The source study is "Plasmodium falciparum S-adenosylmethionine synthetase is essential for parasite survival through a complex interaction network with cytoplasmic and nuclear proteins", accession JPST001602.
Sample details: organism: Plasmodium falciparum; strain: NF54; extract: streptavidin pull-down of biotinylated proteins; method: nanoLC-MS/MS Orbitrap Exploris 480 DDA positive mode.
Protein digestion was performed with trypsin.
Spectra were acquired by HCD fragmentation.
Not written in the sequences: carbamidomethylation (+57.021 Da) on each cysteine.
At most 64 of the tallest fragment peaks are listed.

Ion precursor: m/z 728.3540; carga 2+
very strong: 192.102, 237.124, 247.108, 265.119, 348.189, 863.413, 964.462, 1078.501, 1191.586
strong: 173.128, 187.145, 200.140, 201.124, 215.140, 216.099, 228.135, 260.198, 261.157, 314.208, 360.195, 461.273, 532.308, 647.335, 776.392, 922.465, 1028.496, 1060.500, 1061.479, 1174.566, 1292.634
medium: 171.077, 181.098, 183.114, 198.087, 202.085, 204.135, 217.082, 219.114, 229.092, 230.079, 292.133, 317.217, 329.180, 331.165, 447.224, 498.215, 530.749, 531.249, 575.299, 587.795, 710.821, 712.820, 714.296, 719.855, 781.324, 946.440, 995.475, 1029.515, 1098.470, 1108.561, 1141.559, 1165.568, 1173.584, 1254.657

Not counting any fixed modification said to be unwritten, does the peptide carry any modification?
No, none to report.

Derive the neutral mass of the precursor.
Mass (neutral) 1454.693 Da, computed as (m/z − 1.00728) × 2.

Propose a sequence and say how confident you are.
YTLNTSEDALSNK, 0.99

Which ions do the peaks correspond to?
173.128: internal LS-CO; 183.114: internal LS-H2O; 187.145: internal TL-CO; 198.087: internal NT-H2O; 200.140: internal LN-CO; 201.124: internal LS; 202.085: internal SN; 215.140: internal TL; 216.099: internal NT; 217.082: internal SE; 228.135: internal LN; 237.124: a2; 247.108: b2-H2O; 261.157: y2; 265.119: b2; 329.180: internal TLN; 331.165: y3-NH3; 348.189: y3; 360.195: b3-H2O; 461.273: y4; 530.749: y10-H2O^2; 531.249: y10-H2O^2 13C; 532.308: y5; 647.335: y6; 863.413: y8; 964.462: y9; 1060.500: y10-H2O; 1061.479: y10-NH3; 1078.501: y10; 1173.584: y11-H2O; 1174.566: y11-NH3; 1191.586: y11; 1292.634: y12

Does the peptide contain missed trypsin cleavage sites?
It has none.

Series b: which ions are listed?
b2.

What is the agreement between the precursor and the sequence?
A theoretical m/z of 728.3517 puts the error at +3.1 ppm.